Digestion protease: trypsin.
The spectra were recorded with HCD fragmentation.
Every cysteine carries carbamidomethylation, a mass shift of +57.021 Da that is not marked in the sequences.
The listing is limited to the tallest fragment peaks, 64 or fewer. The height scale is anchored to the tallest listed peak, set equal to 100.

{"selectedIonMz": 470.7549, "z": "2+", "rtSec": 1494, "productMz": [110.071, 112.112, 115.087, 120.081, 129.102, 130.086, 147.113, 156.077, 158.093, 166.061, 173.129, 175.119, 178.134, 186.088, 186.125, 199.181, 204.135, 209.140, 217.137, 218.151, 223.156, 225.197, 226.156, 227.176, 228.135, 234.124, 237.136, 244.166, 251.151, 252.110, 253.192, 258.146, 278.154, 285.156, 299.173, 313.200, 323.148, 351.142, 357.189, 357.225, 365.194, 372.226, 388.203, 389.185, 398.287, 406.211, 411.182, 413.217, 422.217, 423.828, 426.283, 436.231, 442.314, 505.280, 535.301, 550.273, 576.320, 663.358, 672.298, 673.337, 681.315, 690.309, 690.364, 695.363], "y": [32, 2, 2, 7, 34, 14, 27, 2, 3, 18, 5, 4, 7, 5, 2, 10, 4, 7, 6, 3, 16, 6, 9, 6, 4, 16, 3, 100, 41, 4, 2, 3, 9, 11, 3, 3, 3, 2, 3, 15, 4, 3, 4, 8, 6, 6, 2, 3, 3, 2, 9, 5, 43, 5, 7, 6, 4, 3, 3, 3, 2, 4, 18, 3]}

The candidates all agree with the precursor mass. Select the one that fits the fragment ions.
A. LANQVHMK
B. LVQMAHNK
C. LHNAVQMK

Chosen: C (LHNAVQMK). Count the b and y ions that match: 4 for A, 1 for B and 11 for C.

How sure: very high, 99%
What each peak is: 110.071 imm. H; 129.102 y1-H2O; 130.086 y1-NH3; 147.113 y1; 223.156 a2; 251.151 b2; 278.154 y2; 285.156 int. NAV; 299.173 int. AVQ; 323.148 int. HNA; 365.194 b3; 388.203 y3-H2O; 389.185 y3-NH3; 406.211 y3; 413.217 int. NAVQ; 422.217 int. HNAV; 436.231 b4; 505.280 y4; 535.301 b5; 576.320 y5; 663.358 b6; 673.337 y6-NH3; 690.364 y6